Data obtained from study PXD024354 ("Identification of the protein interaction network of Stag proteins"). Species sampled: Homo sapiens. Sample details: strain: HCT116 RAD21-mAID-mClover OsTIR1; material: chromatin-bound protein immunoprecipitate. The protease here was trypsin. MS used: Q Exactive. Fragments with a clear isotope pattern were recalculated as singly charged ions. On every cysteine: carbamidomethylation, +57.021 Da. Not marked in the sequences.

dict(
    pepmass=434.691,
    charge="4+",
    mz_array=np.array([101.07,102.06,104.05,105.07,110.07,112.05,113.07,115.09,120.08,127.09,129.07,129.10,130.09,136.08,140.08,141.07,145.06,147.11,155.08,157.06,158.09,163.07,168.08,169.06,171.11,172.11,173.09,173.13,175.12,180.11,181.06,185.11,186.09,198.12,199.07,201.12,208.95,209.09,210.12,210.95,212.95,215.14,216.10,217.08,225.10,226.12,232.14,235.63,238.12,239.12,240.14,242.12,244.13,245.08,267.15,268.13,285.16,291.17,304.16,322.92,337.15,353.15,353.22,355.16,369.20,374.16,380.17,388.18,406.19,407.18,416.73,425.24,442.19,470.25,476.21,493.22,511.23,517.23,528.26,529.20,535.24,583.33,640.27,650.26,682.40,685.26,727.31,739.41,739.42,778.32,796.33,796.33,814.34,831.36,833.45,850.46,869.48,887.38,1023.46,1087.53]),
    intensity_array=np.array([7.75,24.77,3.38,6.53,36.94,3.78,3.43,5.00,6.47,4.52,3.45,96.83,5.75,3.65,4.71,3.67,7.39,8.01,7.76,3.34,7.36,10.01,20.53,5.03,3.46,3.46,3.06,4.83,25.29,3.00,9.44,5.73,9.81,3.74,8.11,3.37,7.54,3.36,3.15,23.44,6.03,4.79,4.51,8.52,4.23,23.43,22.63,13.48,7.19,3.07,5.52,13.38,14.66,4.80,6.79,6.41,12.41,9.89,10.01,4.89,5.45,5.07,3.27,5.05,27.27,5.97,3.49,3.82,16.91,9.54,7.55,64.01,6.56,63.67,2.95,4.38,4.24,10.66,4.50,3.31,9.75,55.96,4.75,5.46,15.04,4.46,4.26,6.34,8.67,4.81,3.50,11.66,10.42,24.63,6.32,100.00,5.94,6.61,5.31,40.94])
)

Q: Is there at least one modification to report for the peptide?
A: No.

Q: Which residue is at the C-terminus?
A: Glycine, symbol G.

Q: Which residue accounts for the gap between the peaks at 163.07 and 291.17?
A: The gap is 128.10, which matches lysine (K), residue mass 128.09.

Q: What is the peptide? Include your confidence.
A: KFDHESSPGTDEDKSG
How sure: very strong, 98%

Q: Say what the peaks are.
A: 163.07 y2 | 291.17 y3 | 406.19 y4 | 535.24 y5 | 650.26 y6 | 528.26 b4 | 831.36 b7 | 493.22 b9^2 | 145.06 y2-18 | 388.18 y4-18 | 517.23 y5-18 | 887.38 y9-18 | 511.23 b4-17 | 640.27 b5-17 | 727.31 b6-17 | 814.34 b7-17 | 407.18 b7-18^2 | 102.06 Imm-E | 110.07 Imm-H | 120.08 Imm-F

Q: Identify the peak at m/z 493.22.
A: The peak at m/z 493.22 is assigned to b9^2, which represents the first 9 residues (KFDHESSPG), charge 2+.

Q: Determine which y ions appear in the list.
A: y2, y3, y4, y5 and y6.